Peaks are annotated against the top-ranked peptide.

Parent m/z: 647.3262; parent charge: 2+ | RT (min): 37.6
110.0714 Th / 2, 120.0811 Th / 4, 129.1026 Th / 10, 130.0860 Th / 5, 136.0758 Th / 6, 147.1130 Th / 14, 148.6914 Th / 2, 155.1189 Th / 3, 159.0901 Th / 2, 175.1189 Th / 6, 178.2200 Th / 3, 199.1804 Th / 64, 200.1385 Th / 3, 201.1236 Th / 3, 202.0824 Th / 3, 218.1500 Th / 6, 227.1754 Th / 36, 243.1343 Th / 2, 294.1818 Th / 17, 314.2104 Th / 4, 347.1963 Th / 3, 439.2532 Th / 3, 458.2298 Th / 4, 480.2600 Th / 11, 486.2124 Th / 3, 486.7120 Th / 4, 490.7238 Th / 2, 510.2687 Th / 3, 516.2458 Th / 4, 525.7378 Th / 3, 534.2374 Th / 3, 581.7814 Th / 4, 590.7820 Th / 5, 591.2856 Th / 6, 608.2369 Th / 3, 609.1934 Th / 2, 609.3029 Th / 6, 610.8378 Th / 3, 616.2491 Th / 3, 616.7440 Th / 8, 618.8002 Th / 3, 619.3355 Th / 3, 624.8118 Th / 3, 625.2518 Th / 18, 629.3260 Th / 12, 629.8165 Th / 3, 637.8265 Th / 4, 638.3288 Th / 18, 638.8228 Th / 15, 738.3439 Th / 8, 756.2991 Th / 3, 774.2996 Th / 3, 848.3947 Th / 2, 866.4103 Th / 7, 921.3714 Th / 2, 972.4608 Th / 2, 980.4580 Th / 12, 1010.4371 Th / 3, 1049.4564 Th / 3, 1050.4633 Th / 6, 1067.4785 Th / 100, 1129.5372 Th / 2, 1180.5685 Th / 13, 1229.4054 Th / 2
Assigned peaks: y1 +K (147.1130), y2 +F (294.1818), y3 +W (480.2600), y4 +E (609.3029), y5 +E (738.3439), y6 +Q (866.4103), y7 +N (980.4580), y7(2+) (490.7238), y8 +S (1067.4785), y8(2+) (534.2374), y9 +L (1180.5685), y9(2+) (590.7820), b2 +IL (227.1754), b3 +S (314.2104), y1-H2O (129.1026), y1-NH3 (130.0860), y4-H2O (591.2856), y6-H2O (848.3947), y8-H2O (1049.4564), y8-NH3 (1050.4633), y8-NH3(2+) (525.7378), y9-H2O(2+) (581.7814), b9-H2O (1129.5372), a2 (199.1804), precursor-H2O(2+) (638.3288), precursor-NH3(2+) (638.8228), internal-LS (201.1236), internal-SN (202.0824), immonium F (120.0811), immonium W (159.0901)
Best hit: ILSNQEEWFK (99%)
Chemical formula: C60H88N14O18
Backbone bonds with an ion: 9 of 9

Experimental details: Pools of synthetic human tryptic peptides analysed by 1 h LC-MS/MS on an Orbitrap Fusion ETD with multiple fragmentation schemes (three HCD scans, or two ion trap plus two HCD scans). Fragmentation: HCD. Origin: chemical peptide synthesis.